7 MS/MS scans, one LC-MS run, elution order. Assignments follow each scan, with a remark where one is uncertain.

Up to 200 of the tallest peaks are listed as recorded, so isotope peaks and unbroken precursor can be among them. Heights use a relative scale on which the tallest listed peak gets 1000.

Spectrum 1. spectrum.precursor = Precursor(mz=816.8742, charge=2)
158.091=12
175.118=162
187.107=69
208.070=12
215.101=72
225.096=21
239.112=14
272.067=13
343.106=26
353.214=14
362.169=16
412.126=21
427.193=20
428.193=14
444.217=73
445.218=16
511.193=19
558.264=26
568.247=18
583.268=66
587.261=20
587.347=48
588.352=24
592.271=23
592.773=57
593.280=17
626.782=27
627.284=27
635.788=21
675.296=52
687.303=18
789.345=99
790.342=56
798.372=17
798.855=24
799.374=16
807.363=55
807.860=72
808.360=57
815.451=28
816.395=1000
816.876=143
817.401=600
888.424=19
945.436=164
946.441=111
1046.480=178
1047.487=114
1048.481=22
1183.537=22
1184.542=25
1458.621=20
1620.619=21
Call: DVFSHTGVNGSSPGDR via the M+1 peak
Assignment confidence: 99%
Close rivals: none close
Modified residues: none
Calculated mass: 1630.7336 Da
Share of listed intensity explained: 46%
Bonds covered: 9 of 15
What each peak is: y1 = 175.118 | y4 = 444.217 | y7 = 675.296 | y8 = 789.345 | y10 = 945.436 | y11 = 1046.480 | y12 = 1183.537 | y12^2 = 592.271 | y13^2 = 635.788 | b2 = 215.101 | b3 = 362.169 | b6 = 687.303 | y1-17 = 158.091 | y4-17 = 427.193 | y12-18^2 = 583.268 | y13-18^2 = 626.782 | b5-18 = 568.247 | a2 = 187.107 | prec-18^2 = 807.363 | prec-17^2 = 807.860 | internal-SH = 225.096 | internal-HT = 239.112 | y4+i = 445.218 | y12^2+i = 592.773 | y12^2+2i = 593.280 | y13-18^2+i = 627.284 | y8+i = 790.342 | prec-17^2+i = 808.360 | y10+i = 946.441 | y11+i = 1047.487 | y11+2i = 1048.481 | y12+i = 1184.542

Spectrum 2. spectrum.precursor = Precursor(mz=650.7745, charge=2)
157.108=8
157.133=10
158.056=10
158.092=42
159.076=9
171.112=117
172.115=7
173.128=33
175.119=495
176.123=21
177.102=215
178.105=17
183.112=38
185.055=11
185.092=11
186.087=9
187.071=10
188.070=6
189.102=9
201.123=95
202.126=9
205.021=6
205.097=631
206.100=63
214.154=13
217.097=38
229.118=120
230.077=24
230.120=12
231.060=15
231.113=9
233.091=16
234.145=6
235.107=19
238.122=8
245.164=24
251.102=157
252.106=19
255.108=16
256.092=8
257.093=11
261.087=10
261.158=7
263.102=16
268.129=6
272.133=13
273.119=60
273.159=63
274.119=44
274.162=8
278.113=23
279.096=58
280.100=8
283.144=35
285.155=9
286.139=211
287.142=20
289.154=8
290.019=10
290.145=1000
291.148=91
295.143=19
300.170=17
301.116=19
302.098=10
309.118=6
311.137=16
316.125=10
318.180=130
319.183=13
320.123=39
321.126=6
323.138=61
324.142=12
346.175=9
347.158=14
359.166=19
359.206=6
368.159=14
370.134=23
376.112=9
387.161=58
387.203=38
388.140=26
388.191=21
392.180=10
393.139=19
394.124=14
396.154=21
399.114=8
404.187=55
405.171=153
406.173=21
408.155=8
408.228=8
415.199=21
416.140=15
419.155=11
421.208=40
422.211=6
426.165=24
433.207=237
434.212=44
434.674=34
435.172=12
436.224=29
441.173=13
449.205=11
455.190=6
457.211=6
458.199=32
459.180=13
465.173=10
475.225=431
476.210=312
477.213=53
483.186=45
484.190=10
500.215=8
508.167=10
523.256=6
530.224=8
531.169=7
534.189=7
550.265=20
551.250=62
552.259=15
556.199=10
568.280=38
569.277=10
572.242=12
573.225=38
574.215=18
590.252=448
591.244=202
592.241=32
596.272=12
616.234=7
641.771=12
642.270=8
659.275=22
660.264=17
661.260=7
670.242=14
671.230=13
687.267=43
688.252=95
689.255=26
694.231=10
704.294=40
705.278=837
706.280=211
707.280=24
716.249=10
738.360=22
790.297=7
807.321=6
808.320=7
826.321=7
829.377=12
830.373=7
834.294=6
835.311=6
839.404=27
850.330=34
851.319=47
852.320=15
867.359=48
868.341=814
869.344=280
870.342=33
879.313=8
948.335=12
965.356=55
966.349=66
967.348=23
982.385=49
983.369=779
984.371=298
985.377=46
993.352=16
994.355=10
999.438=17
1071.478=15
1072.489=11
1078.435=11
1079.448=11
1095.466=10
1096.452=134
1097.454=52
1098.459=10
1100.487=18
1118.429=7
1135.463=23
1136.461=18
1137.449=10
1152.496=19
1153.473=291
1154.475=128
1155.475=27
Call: FGLDYNDAN[Deamidated]DR
Assignment confidence: 70%
Close rivals: FGLDYN[Deamidated]DANDR (25%)
Same sequence; the site is what is uncertain.
What each peak is (top candidate): y1 = 175.119 | y2 = 290.145 | y3 = 405.171 | y4 = 476.210 | y6 = 705.278 | y7 = 868.341 | y7^2 = 434.674 | y8 = 983.369 | y9 = 1096.452 | y10 = 1153.473 | b2 = 205.097 | b3 = 318.180 | b4 = 433.207 | b5 = 596.272 | y1-18 = 157.108 | y1-17 = 158.092 | y2-18 = 272.133 | y2-17 = 273.119 | y3-18 = 387.161 | y4-18 = 458.199 | y4-17 = 459.180 | y5-18 = 573.225 | y5-17 = 574.215 | y6-18 = 687.267 | y6-17 = 688.252 | y7-18 = 850.330 | y7-17 = 851.319 | y7-17^2 = 426.165 | y8-18 = 965.356 | y8-17 = 966.349 | y8-18^2 = 483.186 | y9-18 = 1078.435 | y10-18 = 1135.463 | b3-18 = 300.170 | b4-18 = 415.199 | b7-17 = 808.320 | a2 = 177.102 | a5 = 568.280 | prec-18^2 = 641.771 | internal-DA-28 = 159.076 | internal-GL = 171.112 | internal-DA = 187.071 | internal-LD-28 = 201.123 | internal-LD = 229.118 | internal-ND = 230.077 | internal-N[Deamidated]D = 231.060 | internal-DY-28 = 251.102 | internal-YN = 278.113 | internal-DY = 279.096 | internal-GLD = 286.139 | internal-NDA = 301.116 | internal-DAN[Deamidated] = 302.098 | internal-LDY = 392.180 | internal-DYN = 393.139 | internal-NDAN[Deamidated] = 416.140 | internal-GLDY = 449.205 | internal-DYND = 508.167 | internal-GL+i = 172.115 | y1+i = 176.123 | a2+i = 178.105 | internal-LD-28+i = 202.126 | b2+i = 206.100 | internal-LD+i = 230.120 | internal-DY-28+i = 252.106 | internal-DY+i = 280.100 | internal-GLD+i = 287.142 | y2+i = 291.148 | b3+i = 319.183 | y3+i = 406.173 | b4+i = 434.212 | y7^2+i = 435.172 | y4+i = 477.213 | prec-18^2+i = 642.270 | y6-17+i = 689.255 | y6+i = 706.280 | y6+2i = 707.280 | y7-17+i = 852.320 | y7+i = 869.344 | y7+2i = 870.342 | y8-17+i = 967.348 | y8+i = 984.371 | y8+2i = 985.377 | y9-18+i = 1079.448 | y9+i = 1097.454 | y9+2i = 1098.459 | y10-18+i = 1136.461 | y10+i = 1154.475 | y10+2i = 1155.475

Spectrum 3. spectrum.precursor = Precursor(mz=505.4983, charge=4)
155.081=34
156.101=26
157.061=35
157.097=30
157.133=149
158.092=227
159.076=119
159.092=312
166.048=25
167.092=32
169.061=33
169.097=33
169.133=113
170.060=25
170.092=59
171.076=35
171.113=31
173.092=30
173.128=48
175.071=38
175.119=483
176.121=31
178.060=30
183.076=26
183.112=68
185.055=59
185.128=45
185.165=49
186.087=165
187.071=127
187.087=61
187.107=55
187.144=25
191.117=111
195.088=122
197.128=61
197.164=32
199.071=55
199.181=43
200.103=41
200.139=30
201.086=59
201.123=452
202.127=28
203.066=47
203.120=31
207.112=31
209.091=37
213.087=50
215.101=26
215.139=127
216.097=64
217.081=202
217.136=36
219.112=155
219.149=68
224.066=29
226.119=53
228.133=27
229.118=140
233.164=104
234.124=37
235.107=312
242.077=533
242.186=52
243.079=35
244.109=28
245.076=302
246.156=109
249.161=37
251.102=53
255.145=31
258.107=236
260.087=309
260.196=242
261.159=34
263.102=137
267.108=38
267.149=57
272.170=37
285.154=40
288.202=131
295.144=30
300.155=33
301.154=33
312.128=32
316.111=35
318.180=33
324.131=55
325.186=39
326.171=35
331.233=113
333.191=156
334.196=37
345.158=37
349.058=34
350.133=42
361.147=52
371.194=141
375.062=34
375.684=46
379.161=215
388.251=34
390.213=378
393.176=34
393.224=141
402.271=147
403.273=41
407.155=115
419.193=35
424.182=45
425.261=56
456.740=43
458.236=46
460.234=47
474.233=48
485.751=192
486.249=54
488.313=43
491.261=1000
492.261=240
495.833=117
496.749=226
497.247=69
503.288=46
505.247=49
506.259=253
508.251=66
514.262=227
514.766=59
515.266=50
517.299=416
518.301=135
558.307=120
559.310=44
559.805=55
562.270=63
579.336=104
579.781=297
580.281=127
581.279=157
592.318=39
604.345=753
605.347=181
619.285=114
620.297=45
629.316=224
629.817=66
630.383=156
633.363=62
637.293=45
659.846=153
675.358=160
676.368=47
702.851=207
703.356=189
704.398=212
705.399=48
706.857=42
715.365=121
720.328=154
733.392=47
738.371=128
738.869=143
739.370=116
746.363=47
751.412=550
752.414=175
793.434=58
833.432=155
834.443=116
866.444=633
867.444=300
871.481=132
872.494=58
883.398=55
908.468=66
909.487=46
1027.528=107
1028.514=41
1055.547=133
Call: NADELAFVMGHEAAHHIR via the M+1 peak
Assignment confidence: 98%
Close rivals: none close
Modified residues: none
Calculated mass: 2016.9588 Da
Share of listed intensity explained: 19%
Bonds covered: 13 of 17
What each peak is: y1 = 175.119 | y2 = 288.202 | y3 = 425.261 | y5 = 633.363 | y6 = 704.398 | y7 = 833.432 | y8^2 = 485.751 | y9 = 1027.528 | y9^2 = 514.262 | y10^2 = 579.781 | y11^2 = 629.316 | y12^2 = 702.851 | y13^2 = 738.371 | b2 = 186.087 | b2-17 = 169.061 | a2 = 158.092 | prec^4 = 505.247 | y1+i = 176.121 | y8^2+i = 486.249 | y9^2+i = 514.766 | y9^2+2i = 515.266 | y10^2+i = 580.281 | y11^2+i = 629.817 | y12^2+i = 703.356 | y6+i = 705.399 | y13^2+i = 738.869 | y13^2+2i = 739.370 | y7+i = 834.443

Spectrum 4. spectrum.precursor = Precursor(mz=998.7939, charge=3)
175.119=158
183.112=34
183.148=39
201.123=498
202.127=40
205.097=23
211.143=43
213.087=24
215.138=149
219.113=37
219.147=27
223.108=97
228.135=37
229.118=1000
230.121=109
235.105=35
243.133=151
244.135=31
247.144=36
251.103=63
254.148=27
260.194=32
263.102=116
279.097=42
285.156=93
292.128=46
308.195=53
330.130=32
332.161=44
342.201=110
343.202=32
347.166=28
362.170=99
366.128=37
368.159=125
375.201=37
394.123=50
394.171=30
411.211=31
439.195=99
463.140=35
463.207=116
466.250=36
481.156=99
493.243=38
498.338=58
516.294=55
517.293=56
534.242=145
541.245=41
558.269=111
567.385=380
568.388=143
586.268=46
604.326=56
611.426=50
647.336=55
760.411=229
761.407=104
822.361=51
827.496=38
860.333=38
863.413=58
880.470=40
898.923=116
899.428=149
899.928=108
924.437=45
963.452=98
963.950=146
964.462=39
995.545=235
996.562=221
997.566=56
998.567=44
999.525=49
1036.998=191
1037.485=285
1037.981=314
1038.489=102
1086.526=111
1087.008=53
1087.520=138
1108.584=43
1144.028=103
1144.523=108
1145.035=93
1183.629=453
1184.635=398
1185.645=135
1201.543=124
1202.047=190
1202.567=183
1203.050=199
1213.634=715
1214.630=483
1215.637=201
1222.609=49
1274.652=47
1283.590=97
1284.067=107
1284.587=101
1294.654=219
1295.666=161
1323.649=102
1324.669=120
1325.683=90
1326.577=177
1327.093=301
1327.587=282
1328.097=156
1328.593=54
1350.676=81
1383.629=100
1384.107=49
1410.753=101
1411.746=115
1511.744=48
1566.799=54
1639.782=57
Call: VEISYDDVFEAC[Carbamidomethyl]TNHPAAVDLLAGAC[Carbamidomethyl]R via the M+1 peak
Assignment confidence: 99%
Close rivals: none close
Modified residues: carbamidomethylation on C12 and carbamidomethylation on C26
Calculated mass: 2992.3695 Da
Share of listed intensity explained: 42%
Bonds covered: 16 of 26
What each peak is: y1 = 175.119 | y4 = 463.207 | y5 = 534.242 | y6 = 647.336 | y7 = 760.411 | y12 = 1213.634 | y13 = 1350.676 | y16^2 = 863.413 | y17^2 = 898.923 | y18^2 = 963.452 | y19^2 = 1036.998 | y20^2 = 1086.526 | y21^2 = 1144.028 | y22^2 = 1201.543 | y24^2 = 1326.577 | b2 = 229.118 | b3 = 342.201 | b7 = 822.361 | a2 = 201.123 | internal-DDV = 330.130 | internal-DVF = 362.170 | internal-SYD = 366.128 | internal-YDD = 394.123 | internal-SYDD = 481.156 | a2+i = 202.127 | b2+i = 230.121 | b3+i = 343.202 | y7+i = 761.407 | y17^2+i = 899.428 | y17^2+2i = 899.928 | y18^2+i = 963.950 | y21^2+i = 1144.523 | y22^2+i = 1202.047 | y12+i = 1214.630 | y12+2i = 1215.637

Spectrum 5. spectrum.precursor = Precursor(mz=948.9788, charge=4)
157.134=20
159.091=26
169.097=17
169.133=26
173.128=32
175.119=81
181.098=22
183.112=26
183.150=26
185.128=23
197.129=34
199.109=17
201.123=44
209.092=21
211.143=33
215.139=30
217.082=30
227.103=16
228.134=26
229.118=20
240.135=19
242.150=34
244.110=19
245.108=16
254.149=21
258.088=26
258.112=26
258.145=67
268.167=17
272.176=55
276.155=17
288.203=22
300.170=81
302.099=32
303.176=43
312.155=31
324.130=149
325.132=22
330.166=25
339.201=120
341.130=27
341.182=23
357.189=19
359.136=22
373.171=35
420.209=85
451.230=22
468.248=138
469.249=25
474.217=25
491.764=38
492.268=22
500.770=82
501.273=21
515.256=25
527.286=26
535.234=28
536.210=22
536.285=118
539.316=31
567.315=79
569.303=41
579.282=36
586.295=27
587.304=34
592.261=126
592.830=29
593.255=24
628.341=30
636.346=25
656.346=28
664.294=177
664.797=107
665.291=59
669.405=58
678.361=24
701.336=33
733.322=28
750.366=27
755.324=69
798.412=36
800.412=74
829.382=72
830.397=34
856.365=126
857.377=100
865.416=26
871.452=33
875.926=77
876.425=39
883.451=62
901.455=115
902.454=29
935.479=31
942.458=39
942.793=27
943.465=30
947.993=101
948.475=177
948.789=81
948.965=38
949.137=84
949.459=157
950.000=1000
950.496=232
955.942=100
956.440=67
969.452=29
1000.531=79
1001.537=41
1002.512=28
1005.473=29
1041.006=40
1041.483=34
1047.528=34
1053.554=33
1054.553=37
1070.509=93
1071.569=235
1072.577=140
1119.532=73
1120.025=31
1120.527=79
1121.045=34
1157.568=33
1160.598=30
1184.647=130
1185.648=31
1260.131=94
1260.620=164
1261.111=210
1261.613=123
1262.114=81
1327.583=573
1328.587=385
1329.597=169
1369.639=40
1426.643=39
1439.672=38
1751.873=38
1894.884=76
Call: SLGLKGDETVAISGLDTIQPLQEVPC[Carbamidomethyl]TITYGDGSEK via the M+1 peak
Assignment confidence: 85%
Close rivals: none close
Modified residues: carbamidomethylation on C26
Calculated mass: 3790.8823 Da
Share of listed intensity explained: 46%
Bonds covered: 18 of 35
What each peak is: y2 = 276.155 | y4 = 420.209 | y5 = 535.234 | y6 = 592.261 | y7 = 755.324 | y8 = 856.365 | y9 = 969.452 | y10 = 1070.509 | y12 = 1327.583 | y12^2 = 664.294 | y13 = 1426.643 | b2 = 201.123 | b3 = 258.145 | b8 = 800.412 | b9 = 901.455 | b9^2 = 451.230 | b10 = 1000.531 | b10^2 = 500.770 | b11 = 1071.569 | b11^2 = 536.285 | b12 = 1184.647 | b12^2 = 592.830 | b13^2 = 636.346 | b2-18 = 183.112 | b3-18 = 240.135 | b6-17 = 539.316 | b9-18 = 883.451 | b10-18^2 = 491.764 | b11-18 = 1053.554 | b11-17 = 1054.553 | b11-18^2 = 527.286 | b14-17^2 = 656.346 | a2 = 173.128 | internal-AI-28 = 157.134 | internal-VP-28 = 169.133 | internal-PL-28 = 183.150 | internal-AI = 185.128 | internal-VP = 197.129 | internal-PL = 211.143 | internal-TI = 215.139 | internal-DT = 217.082 | internal-LD = 229.118 | internal-IQ = 242.150 | internal-GDE = 302.099 | internal-ETV-18 = 312.155 | internal-ETV = 330.166 | internal-IQP = 339.201 | internal-PC[Carbamidomethyl]T-18 = 341.130 | internal-PC[Carbamidomethyl]T = 359.136 | internal-SGLD = 373.171 | internal-PLQE = 468.248 | internal-PLQEV = 567.315 | internal-PLQE+i = 469.249 | b10-18^2+i = 492.268 | b10^2+i = 501.273 | y12^2+i = 664.797 | b9+i = 902.454 | b10+i = 1001.537 | b11+i = 1072.577 | b12+i = 1185.648 | y12+i = 1328.587 | y12+2i = 1329.597

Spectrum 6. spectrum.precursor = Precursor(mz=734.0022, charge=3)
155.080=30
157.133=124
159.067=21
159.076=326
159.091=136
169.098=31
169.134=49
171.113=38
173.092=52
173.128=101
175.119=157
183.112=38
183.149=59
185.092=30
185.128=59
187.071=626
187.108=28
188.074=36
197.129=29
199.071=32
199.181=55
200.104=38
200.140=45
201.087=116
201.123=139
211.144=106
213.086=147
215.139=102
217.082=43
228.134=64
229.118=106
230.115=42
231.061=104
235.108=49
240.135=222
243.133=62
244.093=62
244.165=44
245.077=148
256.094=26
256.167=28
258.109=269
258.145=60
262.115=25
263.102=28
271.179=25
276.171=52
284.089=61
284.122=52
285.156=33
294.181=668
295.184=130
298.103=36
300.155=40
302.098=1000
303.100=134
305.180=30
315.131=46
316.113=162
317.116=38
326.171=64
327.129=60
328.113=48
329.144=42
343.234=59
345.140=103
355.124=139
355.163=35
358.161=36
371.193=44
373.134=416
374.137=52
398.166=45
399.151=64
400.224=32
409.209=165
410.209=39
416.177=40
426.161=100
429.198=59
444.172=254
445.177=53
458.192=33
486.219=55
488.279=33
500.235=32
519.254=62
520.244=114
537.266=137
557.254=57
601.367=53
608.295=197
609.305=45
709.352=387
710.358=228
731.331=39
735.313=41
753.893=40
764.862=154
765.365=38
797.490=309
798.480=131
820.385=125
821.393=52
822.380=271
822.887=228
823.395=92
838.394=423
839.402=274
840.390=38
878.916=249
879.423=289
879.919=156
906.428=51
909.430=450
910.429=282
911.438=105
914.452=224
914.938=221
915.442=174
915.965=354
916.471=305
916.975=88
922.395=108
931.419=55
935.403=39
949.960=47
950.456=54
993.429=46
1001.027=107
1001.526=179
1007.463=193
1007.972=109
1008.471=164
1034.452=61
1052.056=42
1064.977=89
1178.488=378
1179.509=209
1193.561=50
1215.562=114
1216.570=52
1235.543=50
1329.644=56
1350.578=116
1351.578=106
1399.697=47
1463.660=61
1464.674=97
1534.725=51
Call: no peptide assigned

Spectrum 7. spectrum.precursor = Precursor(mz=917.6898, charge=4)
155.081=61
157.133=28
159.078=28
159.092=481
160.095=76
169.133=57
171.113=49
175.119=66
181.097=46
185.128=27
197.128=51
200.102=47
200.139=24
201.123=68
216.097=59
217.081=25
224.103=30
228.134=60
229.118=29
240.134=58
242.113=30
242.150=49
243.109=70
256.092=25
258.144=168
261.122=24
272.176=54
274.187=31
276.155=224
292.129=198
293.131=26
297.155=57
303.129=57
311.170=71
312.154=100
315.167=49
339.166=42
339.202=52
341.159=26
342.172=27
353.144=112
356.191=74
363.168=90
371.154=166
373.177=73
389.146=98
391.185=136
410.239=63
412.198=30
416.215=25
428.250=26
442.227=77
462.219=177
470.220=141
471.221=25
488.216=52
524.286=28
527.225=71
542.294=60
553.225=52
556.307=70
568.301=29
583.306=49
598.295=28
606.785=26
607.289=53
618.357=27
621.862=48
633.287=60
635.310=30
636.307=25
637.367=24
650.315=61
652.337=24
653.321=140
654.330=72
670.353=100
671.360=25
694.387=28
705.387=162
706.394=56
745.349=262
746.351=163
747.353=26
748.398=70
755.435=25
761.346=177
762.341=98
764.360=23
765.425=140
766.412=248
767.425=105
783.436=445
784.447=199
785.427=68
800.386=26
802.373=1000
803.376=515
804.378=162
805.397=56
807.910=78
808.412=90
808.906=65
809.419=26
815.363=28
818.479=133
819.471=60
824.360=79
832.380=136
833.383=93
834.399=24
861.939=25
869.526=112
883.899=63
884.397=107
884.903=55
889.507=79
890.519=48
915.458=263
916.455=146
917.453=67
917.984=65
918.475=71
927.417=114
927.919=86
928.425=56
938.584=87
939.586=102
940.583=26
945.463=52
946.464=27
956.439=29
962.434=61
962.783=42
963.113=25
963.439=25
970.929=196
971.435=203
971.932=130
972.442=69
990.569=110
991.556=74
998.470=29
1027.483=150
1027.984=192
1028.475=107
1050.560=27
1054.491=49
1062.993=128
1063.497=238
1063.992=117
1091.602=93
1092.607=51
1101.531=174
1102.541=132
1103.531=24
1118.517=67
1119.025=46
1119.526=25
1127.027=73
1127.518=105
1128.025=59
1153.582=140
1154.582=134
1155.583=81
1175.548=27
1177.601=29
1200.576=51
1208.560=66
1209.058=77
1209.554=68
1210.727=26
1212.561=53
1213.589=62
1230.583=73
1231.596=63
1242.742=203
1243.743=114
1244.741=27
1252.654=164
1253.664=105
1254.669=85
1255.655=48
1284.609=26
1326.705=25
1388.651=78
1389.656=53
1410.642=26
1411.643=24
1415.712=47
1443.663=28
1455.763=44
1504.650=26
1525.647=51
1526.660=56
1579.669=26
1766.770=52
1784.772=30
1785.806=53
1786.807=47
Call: LGASVQNIPGSEVYQALSSGAIDGTEWIGPWADEK plus a sodium ion in place of a proton (+21.982 Da), site not determined
Assignment confidence: 90%
Close rivals: none close
What each peak is: y2 = 276.155 | y3 = 391.185 | y4 = 462.219 | y6 = 745.349 | y6^2 = 373.177 | y7 = 802.373 | y8 = 915.458 | y9 = 1101.531 | y10 = 1230.583 | y12 = 1388.651 | y13 = 1525.647 | y16 = 1766.770 | y16^2 = 883.899 | y17^2 = 927.417 | y18^2 = 970.929 | y19^2 = 1027.483 | y20^2 = 1062.993 | y21^2 = 1127.027 | y22^2 = 1208.560 | b2 = 171.113 | b3 = 242.150 | b5 = 428.250 | b6 = 556.307 | b7 = 670.353 | b8 = 783.436 | b12 = 1153.582 | b13 = 1252.654 | b14 = 1415.712 | y2-18 = 258.144 | y10-18 = 1212.561 | y10-18^2 = 606.785 | y10-17^2 = 607.289 | y18-17^2 = 962.434 | y20-17^2 = 1054.491 | y21-17^2 = 1118.517 | b4-18 = 311.170 | b5-18 = 410.239 | b7-18 = 652.337 | b7-17 = 653.321 | b8-18 = 765.425 | b8-17 = 766.412 | a8 = 755.435 | internal-PG = 155.081 | internal-AL-28 = 157.133 | internal-AS = 159.078 | internal-AL = 185.128 | internal-QA = 200.102 | internal-VQ-28 = 200.139 | internal-LS = 201.123 | internal-GAS = 216.097 | internal-SE = 217.081 | internal-PGS-18 = 224.103 | internal-VQ = 228.134 | internal-EV = 229.118 | internal-PGS = 242.113 | internal-QN = 243.109 | internal-YQ = 292.129 | internal-SVQ-18 = 297.155 | internal-SSGA = 303.129 | internal-SVQ = 315.167 | internal-GPW = 341.159 | internal-QNI = 356.191 | internal-YQA = 363.168 | internal-PGSE = 371.154 | internal-GPWA = 412.198 | internal-PGSEVY = 633.287 | imm(W) = 159.092 | imm(W)+i = 160.095 | internal-YQ+i = 293.131 | b7+i = 671.360 | y6+i = 746.351 | y6+2i = 747.353 | b8+i = 784.447 | y7+i = 803.376 | y7+2i = 804.378 | y16^2+i = 884.397 | y16^2+2i = 884.903 | y8+i = 916.455 | y8+2i = 917.453 | y17^2+i = 927.919 | y17^2+2i = 928.425 | y18^2+i = 971.435 | y18^2+2i = 971.932 | y18^2+3i = 972.442 | y19^2+i = 1027.984 | y20^2+i = 1063.497 | y20^2+2i = 1063.992 | y9+i = 1102.541 | y21-17^2+i = 1119.025 | y21-17^2+2i = 1119.526 | b12+i = 1154.582 | b12+2i = 1155.583 | y22^2+i = 1209.058 | y22^2+2i = 1209.554 | y10+i = 1231.596 | b13+i = 1253.664 | b13+2i = 1254.669 | y12+i = 1389.656 | y13+i = 1526.660

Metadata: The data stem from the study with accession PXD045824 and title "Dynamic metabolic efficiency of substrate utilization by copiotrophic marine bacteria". The study covers Alteromonas macleodii and Ruegeria pomeroyi DSS-3. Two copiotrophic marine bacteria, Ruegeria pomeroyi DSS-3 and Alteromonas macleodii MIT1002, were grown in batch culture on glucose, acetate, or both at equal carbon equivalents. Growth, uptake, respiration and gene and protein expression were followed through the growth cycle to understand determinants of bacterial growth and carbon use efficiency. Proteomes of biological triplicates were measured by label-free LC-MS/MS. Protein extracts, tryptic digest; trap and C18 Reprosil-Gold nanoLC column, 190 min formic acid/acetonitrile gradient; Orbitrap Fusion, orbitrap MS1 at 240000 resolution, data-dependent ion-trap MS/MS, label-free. The sample: strain: DSS-3; material: cells; medium: acetate. The proteins underwent trypsin digestion. The peptides were measured on Orbitrap Fusion.